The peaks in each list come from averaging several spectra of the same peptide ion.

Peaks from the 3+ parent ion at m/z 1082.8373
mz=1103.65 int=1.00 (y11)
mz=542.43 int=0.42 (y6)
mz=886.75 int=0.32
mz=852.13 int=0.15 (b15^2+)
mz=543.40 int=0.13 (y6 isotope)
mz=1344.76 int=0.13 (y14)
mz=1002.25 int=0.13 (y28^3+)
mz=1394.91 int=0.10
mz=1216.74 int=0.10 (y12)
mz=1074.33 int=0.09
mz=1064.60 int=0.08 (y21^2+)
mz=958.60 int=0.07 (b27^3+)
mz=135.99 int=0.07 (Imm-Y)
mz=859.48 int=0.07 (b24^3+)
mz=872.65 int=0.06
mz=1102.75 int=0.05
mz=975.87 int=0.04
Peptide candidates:
* GADNFEGQHYHTTDESIGAIPSTFEPAVGAK	0.60

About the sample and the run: Taxon: Zea mays. Tandem mass spectra were obtained by HCD. Fragment m/z values are accurate only to about 0.5.